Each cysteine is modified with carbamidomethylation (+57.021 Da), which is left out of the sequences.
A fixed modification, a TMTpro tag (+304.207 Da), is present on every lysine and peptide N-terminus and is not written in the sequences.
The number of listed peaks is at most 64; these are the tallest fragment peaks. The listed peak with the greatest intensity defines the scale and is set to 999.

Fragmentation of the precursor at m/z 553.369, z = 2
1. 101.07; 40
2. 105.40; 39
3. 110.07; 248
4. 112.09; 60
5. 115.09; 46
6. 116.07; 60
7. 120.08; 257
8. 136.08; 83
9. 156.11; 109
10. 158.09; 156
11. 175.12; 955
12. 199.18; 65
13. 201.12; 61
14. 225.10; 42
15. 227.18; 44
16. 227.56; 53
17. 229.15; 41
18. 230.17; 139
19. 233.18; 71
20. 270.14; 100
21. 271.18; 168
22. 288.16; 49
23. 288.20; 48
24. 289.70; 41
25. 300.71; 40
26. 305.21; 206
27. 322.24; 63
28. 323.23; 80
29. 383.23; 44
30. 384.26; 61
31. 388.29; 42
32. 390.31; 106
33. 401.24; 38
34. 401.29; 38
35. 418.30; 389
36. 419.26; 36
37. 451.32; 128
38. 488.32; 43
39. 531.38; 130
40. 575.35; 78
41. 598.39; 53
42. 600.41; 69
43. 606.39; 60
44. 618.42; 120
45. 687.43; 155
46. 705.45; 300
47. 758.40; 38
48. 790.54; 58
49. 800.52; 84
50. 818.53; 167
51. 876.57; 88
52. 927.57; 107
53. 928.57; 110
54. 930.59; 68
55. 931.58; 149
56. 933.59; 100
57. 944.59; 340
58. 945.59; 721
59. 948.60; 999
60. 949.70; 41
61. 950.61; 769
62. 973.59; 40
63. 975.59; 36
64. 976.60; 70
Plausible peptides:
* LISSLLR, weak, 55%
* LLSSLLR, very weak, 15%
* LLSSLIR, very weak, 15%
* ILSSILR, very weak, 15%
Peak annotations for the first candidate: 112.09 (imm R-NH3), 158.09 (y1-NH3), 175.12 (y1), 270.14 (internal ISS-H2O), 271.18 (y2-NH3), 288.16 (internal ISS), 288.20 (y2), 305.21 (cleaved tag), 384.26 (y3-NH3), 390.31 (a1), 401.24 (internal ISSL), 401.29 (y3), 418.30 (b1), 488.32 (y4), 531.38 (b2), 575.35 (y5), 600.41 (b3-H2O), 618.42 (b3), 687.43 (b4-H2O), 705.45 (b4), 790.54 (a5), 800.52 (b5-H2O), 818.53 (b5)

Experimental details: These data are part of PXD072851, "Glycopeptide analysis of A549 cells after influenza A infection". The sample: organism: Homo sapiens; influenza A virus; strain: A549; material: cells; fraction: F14. The protein sample was treated with trypsin for digestion. Fragmentation technique: HCD.